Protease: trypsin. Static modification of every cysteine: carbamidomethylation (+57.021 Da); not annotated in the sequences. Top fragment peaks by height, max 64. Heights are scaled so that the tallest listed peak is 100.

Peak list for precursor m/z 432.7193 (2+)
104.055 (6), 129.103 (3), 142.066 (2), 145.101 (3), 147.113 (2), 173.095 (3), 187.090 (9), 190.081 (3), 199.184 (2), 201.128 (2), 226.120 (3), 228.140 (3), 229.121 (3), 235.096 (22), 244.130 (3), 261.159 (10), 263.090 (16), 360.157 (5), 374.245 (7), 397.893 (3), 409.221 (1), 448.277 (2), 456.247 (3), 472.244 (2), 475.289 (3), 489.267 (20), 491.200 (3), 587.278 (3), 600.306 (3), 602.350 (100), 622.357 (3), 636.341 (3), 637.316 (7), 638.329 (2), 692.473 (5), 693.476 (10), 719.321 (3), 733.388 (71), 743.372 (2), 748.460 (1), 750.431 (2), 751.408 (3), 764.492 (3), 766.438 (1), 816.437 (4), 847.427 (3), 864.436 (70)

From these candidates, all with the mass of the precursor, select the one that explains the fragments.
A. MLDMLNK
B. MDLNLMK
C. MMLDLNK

It is C, MMLDLNK. b and y ions matched to peaks: 6 for A, 4 for B and 8 for C.

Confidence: 0.99
Explained peaks: 147.11 [y1] | 261.16 [y2] | 374.25 [y3] | 489.27 [y4] | 602.35 [y5] | 733.39 [y6] | 263.09 [b2] | 491.20 [b4] | 129.10 [y1-18] | 244.13 [y2-17] | 472.24 [y4-17] | 235.10 [a2] | 864.44 [p] | 360.16 [int MLD] | 456.25 [int LDLN] | 104.06 [M immonium]